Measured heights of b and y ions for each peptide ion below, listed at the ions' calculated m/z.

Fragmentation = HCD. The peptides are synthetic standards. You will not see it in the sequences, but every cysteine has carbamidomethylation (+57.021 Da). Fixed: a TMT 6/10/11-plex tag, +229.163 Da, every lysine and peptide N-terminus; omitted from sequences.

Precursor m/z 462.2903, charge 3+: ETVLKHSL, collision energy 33
110.071 = 350 imm H
132.102 = 40 y1
219.134 = 90 y2
356.193 = 70 y3
357.229 = 10 y4++
359.213 = 20 b1
413.771 = 20 y5++
460.260 = 80 b2
515.339 = 1000 b5++
559.329 = 110 b3
583.869 = 110 b6++
672.413 = 20 b4
713.451 = 20 y4

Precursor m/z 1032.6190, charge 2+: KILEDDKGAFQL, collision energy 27
587.428 = 170 b1
700.512 = 120 b2
765.479 = 230 b7++
793.990 = 130 b8++
813.596 = 70 b3
829.508 = 450 b9++
892.545 = 720 y6
903.042 = 600 b10++
942.639 = 140 b4
967.072 = 1000 b11++
1007.572 = 570 y7
1057.666 = 530 b5
1122.599 = 110 y8
1172.693 = 560 b6
1251.642 = 60 y9
1364.726 = 90 y10
1477.810 = 50 y11

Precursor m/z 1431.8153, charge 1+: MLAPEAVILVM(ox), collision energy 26
265.122 = 10 y2
361.211 = 20 b1
474.295 = 80 b2
491.290 = 20 y4
545.332 = 360 b3
771.427 = 130 b5
842.464 = 230 b6
887.491 = 130 y8
941.533 = 610 b7
958.528 = 30 y9
1054.617 = 930 b8
1167.701 = 890 b9
1266.769 = 1000 b10

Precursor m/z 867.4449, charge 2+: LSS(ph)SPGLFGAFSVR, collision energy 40
175.119 = 870 y1
274.187 = 140 y2
343.254 = 1000 b1
361.219 = 110 y3
430.286 = 360 b2
508.288 = 110 y4
636.346 = 150 y6
783.415 = 210 y7
838.391 = 70 b6
896.499 = 40 y8
951.475 = 70 b7
953.520 = 100 y9
1050.573 = 510 y10
1137.605 = 320 y11

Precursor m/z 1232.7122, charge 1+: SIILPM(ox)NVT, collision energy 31
317.202 = 90 b1
430.286 = 340 b2
543.370 = 920 b3
577.265 = 110 y5
656.454 = 1000 b4
690.349 = 20 y6
753.507 = 20 b5
900.543 = 10 b6
1014.586 = 30 b7
1113.654 = 20 b8

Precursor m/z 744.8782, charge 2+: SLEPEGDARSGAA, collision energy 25
305.146 = 20 y4
317.202 = 60 b1
430.286 = 50 b2
532.284 = 1000 y6
559.329 = 370 b3
592.809 = 80 b9++
636.325 = 30 b10++
647.311 = 30 y7
664.836 = 10 b11++
700.354 = 50 b12++
704.332 = 90 y8
785.424 = 110 b5
930.428 = 340 y10
957.473 = 960 b7
1028.510 = 20 b8
1059.470 = 50 y11
1172.554 = 50 y12